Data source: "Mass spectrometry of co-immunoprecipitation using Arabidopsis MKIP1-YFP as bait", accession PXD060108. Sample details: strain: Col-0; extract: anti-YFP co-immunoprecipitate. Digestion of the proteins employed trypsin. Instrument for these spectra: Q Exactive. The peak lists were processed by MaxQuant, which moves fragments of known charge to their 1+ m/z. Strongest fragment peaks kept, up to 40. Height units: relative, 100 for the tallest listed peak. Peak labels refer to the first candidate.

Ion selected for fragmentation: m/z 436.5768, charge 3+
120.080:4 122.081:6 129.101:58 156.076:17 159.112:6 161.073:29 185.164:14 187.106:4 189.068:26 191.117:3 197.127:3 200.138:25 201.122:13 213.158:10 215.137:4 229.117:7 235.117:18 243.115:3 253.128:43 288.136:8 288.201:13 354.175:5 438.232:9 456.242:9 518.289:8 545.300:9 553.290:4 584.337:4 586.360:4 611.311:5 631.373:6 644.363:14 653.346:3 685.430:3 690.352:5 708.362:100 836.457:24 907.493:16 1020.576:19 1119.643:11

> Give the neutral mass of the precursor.
By the relation M = (m/z − 1.00728) × 3, M is 1306.709 Da.

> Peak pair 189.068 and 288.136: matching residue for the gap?
The residue matching the gap of 99.068 is valine (V), residue mass 99.068.

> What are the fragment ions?
y1 = 156.076, y2 = 253.128, y3 = 354.175, y6 = 611.311, y7 = 708.362, y8 = 836.457, y9 = 907.493, y10 = 1020.576, y11 = 1119.643, b2 = 189.068, b3 = 288.136, y2-H2O = 235.117, y7-H2O = 690.352, a2 = 161.073, internal VL-CO = 185.164, internal IT-H2O = 197.127, internal AK = 200.138, internal SI = 201.122, internal VL = 213.158, internal IT = 215.137, internal PGSIT = 456.242

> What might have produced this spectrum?
GMVLAKPGSITPH
Probability: 99%

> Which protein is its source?
Elongation factor Tu, chloroplastic (TUFA, P17745), residues 367 to 379 (other genes whose proteins hold it: 1).